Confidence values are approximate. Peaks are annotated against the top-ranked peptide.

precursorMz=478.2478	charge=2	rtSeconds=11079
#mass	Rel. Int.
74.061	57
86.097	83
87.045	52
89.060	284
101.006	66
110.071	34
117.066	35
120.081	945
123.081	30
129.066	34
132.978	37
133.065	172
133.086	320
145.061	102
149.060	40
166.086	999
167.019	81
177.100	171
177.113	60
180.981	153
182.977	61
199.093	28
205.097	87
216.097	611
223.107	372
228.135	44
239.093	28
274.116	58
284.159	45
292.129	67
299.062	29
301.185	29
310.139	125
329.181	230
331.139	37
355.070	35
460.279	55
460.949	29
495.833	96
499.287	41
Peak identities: y1 = 166.086; y2 = 223.107; y3 = 310.139; b2 = 216.097; b3 = 329.181; b5 = 499.287; y2-H2O = 205.097; y3-H2O = 292.129; a1 = 74.061; a3 = 301.185; int. SG-CO = 117.066; int. SG = 145.061; int. NI = 228.135; L/I immonium = 86.097; F immonium = 120.081
Match: TNILGFSGF
Conf.: 99%
Mods: none
Elemental formula: C45H66N10O13
Precursor error: -0.0 ppm
Share of listed intensity explained: 65%
Cleavages seen: 6 of 8
Measured neutral mass: 954.481 Da
Specificity: one end was not made by the enzyme

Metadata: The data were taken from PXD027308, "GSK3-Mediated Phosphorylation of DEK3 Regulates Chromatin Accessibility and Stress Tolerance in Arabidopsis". The biological source of the sample is Arabidopsis thaliana. Sample conditions: material: seedling nuclei; time: 10 days old; treatment: GFP immunoprecipitation; extract: anti-GFP pull-down of cross-linked nuclear extract. Protease for the digest: trypsin. Setup: Q Exactive, HCD.